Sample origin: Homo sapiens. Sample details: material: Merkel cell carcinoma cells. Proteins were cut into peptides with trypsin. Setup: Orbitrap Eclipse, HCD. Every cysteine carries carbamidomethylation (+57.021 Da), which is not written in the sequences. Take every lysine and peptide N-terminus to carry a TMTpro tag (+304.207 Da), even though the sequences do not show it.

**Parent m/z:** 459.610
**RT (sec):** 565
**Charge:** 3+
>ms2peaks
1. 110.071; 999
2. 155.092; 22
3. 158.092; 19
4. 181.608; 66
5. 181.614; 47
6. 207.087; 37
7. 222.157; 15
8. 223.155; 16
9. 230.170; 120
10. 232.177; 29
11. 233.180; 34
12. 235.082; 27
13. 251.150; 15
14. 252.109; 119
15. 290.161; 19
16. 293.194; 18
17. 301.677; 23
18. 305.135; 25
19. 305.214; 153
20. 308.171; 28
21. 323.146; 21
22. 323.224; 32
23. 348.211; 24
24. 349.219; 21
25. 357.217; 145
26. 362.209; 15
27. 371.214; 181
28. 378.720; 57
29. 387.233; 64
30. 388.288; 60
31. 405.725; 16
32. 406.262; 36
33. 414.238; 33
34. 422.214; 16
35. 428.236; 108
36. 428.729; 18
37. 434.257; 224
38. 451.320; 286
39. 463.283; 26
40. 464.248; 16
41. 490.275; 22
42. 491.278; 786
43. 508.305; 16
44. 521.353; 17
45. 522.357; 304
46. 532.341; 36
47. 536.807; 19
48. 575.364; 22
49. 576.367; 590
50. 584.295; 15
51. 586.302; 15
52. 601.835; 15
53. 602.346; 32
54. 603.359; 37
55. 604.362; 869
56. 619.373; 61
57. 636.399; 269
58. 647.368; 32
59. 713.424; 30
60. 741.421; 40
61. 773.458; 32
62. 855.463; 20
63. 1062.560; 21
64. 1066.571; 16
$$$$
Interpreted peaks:
451.320 y1
522.357 y2
636.399 y3
773.458 y4
387.233 y4²⁺
434.257 b1
491.278 b2
604.362 b3
741.421 b4
371.214 b4²⁺
855.463 b5
428.236 b5²⁺
619.373 y3-NH3
378.720 y4-NH3²⁺
362.209 b4-H2O²⁺
406.262 a1
463.283 a2
576.367 a3
713.424 a4
223.155 internal LH-CO
251.150 internal LH
252.109 internal HN
308.171 internal GLH
323.146 internal HNA
422.214 internal GLHN
110.071 imm H
305.214 intact tag
ID: EGLHNAK
Conf.: very high
Modifications: only the fixed ones
Formula: C48[13C]14H103N13[15N]4O17
Intensity explained: 82%
Cleavages seen: 6 of 6
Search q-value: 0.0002
Protein match: Hexokinase-1 (HK1, P19367)
Protein positions: 347-353
Species: Homo sapiens
Neutral mass: 1375.808 Da
Order not shown by the fragments: none